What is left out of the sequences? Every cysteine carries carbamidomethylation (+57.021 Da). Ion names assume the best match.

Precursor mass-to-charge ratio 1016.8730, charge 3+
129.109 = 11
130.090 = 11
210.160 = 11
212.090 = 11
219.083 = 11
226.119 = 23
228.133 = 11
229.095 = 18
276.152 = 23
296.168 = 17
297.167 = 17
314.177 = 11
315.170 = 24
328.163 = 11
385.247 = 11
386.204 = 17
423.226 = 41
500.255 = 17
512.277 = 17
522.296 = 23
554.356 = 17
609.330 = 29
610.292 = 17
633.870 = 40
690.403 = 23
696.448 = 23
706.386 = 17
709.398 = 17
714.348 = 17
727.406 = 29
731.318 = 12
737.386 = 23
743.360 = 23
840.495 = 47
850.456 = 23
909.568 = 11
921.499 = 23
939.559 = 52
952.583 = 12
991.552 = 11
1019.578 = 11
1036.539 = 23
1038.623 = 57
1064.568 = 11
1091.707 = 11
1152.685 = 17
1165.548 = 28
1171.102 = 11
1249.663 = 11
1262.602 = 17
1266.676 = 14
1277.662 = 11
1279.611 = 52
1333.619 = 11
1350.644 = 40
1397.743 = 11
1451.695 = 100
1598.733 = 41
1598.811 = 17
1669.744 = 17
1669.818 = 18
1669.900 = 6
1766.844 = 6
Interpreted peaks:
ion	m/z
b3-H2O	226.119
internal NL	228.133
internal NN	229.095
y2	276.152
b4	315.170
internal VNN	328.163
b5	386.204
y3	423.226
b6	500.255
y4	522.296
y5	609.330
b13^2	633.870
b14^2	690.403
b8-H2O	709.398
b8	727.406
y6	737.386
b9	840.495
y7	850.456
y8	921.499
b10	939.559
y9	1036.539
b11	1038.623
b21^2	1064.568
b12	1152.685
y11-NH3	1262.602
y23-NH3^2	1266.676
y11	1279.611
y12-NH3	1333.619
y12	1350.644
y13	1451.695
y15	1669.818
Assignment: ATAAANKVLVVNNLAFTANEDALQSVFEK
How sure: 99%
Modifications: none
Theoretical neutral mass: 3047.5928 Da
Share of listed intensity explained: 65%
Neutral mass: 3047.597 Da
Order not fixed by the main ion series: A1-A4, K7-V8, A15-F16, N19-E20, E28-K29

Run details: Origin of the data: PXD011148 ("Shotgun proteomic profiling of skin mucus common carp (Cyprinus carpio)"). Derived from Cyprinus carpio. Conditions of this sample: material: skin mucus; treatment: Ichthyophthirius multifiliis exposure by cohabitation; time: 9 days post-exposure; group: exposed 9 days. The digesting enzyme was trypsin. Instrument used: TripleTOF 5600.